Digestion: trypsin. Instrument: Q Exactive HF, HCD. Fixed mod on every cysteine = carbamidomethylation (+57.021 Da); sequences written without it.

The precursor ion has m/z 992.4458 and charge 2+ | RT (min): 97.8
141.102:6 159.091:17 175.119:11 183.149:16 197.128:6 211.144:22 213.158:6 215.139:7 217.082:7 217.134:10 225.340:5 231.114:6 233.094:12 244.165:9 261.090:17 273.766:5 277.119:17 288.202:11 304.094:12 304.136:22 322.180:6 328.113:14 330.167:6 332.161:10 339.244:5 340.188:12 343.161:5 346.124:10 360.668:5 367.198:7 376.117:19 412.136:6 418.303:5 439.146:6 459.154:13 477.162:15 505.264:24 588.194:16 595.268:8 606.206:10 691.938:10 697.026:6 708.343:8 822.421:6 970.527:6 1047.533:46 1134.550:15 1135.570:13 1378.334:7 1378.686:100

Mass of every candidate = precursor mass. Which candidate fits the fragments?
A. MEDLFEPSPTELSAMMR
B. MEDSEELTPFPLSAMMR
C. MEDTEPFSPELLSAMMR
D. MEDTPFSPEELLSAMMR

Pick C, MEDTEPFSPELLSAMMR. A count of matched b and y ions gives 5 for A, 5 for B, 10 for C and 6 for D.

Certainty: 99%
Peak assignments: 175.119 is y1, 217.082 is int. DT, 233.094 is a2, 261.090 is b2, 328.113 is int. EDT-18, 332.161 is int. PFS, 340.188 is int. PEL, 346.124 is int. EDT, 376.117 is b3, 459.154 is b4-18, 477.162 is b4, 588.194 is b5-18, 595.268 is y5, 606.206 is b5, 708.343 is y6, 1047.533 is y9, 1134.550 is y10, 1378.686 is y12